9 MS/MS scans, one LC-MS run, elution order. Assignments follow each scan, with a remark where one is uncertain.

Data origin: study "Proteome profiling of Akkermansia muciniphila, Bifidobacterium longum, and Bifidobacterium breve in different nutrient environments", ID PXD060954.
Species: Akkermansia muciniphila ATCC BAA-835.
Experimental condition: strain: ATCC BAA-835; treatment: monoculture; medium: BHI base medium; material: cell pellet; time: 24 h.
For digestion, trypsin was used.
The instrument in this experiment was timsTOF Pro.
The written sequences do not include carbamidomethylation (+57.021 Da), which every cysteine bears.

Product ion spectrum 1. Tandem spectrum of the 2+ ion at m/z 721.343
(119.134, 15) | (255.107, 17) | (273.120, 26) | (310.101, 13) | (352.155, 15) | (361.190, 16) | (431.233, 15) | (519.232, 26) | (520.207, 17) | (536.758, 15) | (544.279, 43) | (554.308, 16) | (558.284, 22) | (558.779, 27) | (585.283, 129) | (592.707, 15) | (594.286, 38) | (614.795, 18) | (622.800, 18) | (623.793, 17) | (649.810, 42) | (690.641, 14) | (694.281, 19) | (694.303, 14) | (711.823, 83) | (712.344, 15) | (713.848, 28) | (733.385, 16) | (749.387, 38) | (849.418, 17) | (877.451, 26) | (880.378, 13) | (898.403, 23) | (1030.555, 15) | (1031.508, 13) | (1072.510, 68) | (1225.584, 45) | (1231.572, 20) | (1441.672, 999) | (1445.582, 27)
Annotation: y6 at 749.387 | y7 at 877.451 | y9 2+ at 558.284 | y10 2+ at 622.800 | b3-NH3 at 310.101 | p-H2O 2+ at 712.344
Interpretation: NT[-18.0106]ETHQFQAEVR - 0.35
Precursor neutral mass: 1440.671 Da

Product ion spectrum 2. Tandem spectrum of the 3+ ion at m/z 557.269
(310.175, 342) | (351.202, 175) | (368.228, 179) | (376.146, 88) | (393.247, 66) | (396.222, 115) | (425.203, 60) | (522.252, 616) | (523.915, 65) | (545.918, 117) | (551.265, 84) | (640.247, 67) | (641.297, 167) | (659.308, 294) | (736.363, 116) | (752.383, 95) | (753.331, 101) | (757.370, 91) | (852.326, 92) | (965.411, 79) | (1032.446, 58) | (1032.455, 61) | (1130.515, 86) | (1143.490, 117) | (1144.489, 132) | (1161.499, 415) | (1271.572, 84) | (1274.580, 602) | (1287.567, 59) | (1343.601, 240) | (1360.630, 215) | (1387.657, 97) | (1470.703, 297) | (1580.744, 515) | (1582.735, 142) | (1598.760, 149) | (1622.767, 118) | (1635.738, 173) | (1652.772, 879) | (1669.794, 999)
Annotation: y2 at 310.175 | y3 at 425.203 | y4 at 522.252 | y5 at 659.308 | y8 at 1032.455 | y9 at 1161.499 | y10 at 1274.580 | y11 at 1387.657 | y12 at 1470.703 | y13 at 1598.760 | b4 at 396.222 | b7 at 752.383 | b12 at 1360.630 | y5-H2O at 641.297 | y9-H2O at 1143.490 | y13-H2O at 1580.744 | b12-NH3 at 1343.601 | a4 at 368.228 | p-H2O 3+ at 551.265 | p at 1669.794 | PDY internal at 376.146 | y9-H2O 13C at 1144.489
Interpretation: AQT[-18.0106]IIENCVHPDYK - 0.85
Share of listed intensity explained: 70%
Backbone bonds with an ion: 11 of 13
Precursor neutral mass: 1668.785 Da

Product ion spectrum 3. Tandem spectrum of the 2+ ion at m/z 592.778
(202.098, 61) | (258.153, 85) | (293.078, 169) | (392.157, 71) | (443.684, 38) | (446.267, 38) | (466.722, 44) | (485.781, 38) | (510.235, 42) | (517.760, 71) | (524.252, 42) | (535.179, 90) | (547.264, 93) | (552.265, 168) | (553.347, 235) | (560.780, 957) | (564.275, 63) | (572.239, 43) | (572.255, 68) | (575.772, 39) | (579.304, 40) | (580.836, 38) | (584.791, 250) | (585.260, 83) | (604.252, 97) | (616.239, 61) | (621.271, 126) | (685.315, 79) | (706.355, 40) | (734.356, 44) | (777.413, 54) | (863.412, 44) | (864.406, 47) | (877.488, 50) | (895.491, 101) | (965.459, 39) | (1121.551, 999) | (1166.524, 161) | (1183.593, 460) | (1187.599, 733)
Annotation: y4 at 564.275 | b4 at 621.271 | b5 at 734.356 | b6 at 863.412 | y4-NH3 at 547.264 | b4-NH3 at 604.252 | p-CH4SO 2+ at 560.780
Interpretation: RYWDIEM[+15.9949]R - 0.50
Precursor neutral mass: 1183.541 Da

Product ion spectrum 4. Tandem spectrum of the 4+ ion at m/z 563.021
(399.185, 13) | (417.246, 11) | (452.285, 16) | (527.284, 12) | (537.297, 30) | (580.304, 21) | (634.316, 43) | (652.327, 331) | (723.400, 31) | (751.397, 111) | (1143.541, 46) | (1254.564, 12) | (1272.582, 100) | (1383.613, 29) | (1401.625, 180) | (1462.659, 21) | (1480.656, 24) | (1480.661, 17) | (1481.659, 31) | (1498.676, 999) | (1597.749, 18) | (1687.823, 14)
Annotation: y3 at 417.246 | y4 at 580.304 | y8 at 1143.541 | y9 at 1272.582 | y10 at 1401.625 | y11 at 1498.676 | y12 at 1597.749 | b5 at 537.297 | b6 at 652.327 | b7 at 751.397 | y9-H2O at 1254.564 | y10-H2O at 1383.613 | y11-H2O at 1480.661 | y11-NH3 at 1481.659 | b6-H2O at 634.316 | a7 at 723.400 | PSDV internal at 399.185
Interpretation: [-18.0106]-EIKPSDVPEEERDYYLER - 0.40
Precursor neutral mass: 2248.055 Da

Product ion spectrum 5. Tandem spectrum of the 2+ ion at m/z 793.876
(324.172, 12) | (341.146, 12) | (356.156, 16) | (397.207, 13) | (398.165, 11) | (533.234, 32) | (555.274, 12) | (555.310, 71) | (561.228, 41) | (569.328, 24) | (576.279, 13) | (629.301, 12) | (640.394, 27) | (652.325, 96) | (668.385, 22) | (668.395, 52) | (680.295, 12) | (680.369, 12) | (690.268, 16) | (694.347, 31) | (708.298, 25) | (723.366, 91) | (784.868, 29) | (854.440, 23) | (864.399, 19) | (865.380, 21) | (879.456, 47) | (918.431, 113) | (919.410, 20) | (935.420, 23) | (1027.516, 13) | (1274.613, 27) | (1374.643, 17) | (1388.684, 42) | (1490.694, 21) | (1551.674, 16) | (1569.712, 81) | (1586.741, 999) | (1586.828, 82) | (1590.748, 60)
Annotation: y3 at 397.207 | y5 at 555.274 | y6 at 652.325 | y7 at 723.366 | y9 at 879.456 | b3 at 341.146 | b4 at 398.165 | b5 at 561.228 | b6 at 708.298 | b8 at 864.399 | b9 at 935.420 | a5 at 533.234 | p-H2O 2+ at 784.868 | p at 1586.741
Interpretation: PENGYFGVAPGTSYK - 0.99
Share of listed intensity explained: 63%
Backbone bonds with an ion: 8 of 14
Precursor neutral mass: 1585.737 Da

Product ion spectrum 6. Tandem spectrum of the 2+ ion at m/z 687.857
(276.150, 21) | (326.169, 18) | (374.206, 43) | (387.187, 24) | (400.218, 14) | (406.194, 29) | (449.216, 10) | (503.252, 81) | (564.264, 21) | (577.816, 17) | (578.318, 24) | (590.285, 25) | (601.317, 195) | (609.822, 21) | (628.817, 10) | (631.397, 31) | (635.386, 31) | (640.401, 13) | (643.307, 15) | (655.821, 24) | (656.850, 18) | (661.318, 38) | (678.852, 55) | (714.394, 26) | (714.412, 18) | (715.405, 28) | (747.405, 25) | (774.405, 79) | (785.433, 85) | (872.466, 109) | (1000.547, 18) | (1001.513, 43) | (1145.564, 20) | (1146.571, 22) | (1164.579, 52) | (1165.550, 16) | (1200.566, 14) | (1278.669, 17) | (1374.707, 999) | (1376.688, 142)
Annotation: y2 at 276.150 | y5 at 601.317 | y6 at 714.412 | y7 at 785.433 | y8 at 872.466 | y9 at 1001.513 | y10 at 1164.579 | b3 at 374.206 | b4 at 503.252 | b5 at 590.285 | b6 at 661.318 | b7 at 774.405 | y3-H2O at 387.187 | y10-H2O at 1146.571 | b6-H2O at 643.307 | p-H2O 2+ at 678.852 | p at 1374.707 | PVE internal at 326.169 | LYE internal at 406.194
Interpretation: PLYESALPVEEK - 0.99
Share of listed intensity explained: 78%
Backbone bonds with an ion: 7 of 11
Precursor neutral mass: 1373.699 Da

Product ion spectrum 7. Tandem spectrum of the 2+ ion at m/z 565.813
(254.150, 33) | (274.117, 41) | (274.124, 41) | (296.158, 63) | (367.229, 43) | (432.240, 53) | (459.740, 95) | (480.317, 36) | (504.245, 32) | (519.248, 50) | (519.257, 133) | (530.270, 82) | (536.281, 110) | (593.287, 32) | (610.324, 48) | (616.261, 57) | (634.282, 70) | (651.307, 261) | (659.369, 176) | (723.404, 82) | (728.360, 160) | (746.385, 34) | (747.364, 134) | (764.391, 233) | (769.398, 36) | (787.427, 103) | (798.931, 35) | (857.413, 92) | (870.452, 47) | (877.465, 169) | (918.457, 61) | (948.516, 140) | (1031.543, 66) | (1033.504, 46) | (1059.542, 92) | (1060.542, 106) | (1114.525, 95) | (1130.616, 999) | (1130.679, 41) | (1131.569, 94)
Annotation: y4 at 536.281 | y5 at 651.307 | y6 at 764.391 | y7 at 877.465 | y8 at 948.516 | y9 at 1031.543 | b3 at 254.150 | b4 at 367.229 | b5 at 480.317 | b7 at 723.404 | y4-NH3 at 519.257 | y5-NH3 at 634.282 | y6-H2O at 746.385 | y6-NH3 at 747.364 | p at 1130.616 | IDQF internal at 504.245
Interpretation: VT[-18.0106]ALIDQFNK - 0.90
Share of listed intensity explained: 60%
Backbone bonds with an ion: 7 of 9
Precursor neutral mass: 1129.611 Da

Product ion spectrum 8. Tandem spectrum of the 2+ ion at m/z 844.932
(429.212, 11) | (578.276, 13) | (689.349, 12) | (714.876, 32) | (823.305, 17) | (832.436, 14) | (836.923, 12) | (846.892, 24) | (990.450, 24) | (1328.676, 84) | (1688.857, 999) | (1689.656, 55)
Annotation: y6 at 689.349 | y9 at 990.450 | b12 at 1328.676 | y8-H2O 2+ at 429.212 | p at 1688.857
Interpretation: FNVPLKDGEITNDAR - 0.60
Precursor neutral mass: 1687.849 Da

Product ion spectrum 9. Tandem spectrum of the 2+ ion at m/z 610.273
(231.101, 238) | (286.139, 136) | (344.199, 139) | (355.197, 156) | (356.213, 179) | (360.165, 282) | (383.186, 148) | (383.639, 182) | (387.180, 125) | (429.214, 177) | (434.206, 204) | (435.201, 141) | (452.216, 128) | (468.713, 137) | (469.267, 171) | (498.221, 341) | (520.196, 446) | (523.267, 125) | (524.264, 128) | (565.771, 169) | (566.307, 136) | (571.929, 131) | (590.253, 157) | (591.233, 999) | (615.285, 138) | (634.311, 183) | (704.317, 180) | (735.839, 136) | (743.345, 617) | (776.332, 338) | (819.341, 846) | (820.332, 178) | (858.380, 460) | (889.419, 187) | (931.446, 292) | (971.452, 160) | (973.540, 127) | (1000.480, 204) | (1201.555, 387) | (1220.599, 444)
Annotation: y3 at 360.165 | y4 at 520.196 | y5 at 591.233 | y6 at 704.317 | y7 at 819.341 | b5-H2O at 498.221 | GLD internal at 286.139
Interpretation: ETGLDIACFGH - 0.99
Share of listed intensity explained: 32%
Backbone bonds with an ion: 5 of 10
Precursor neutral mass: 1218.531 Da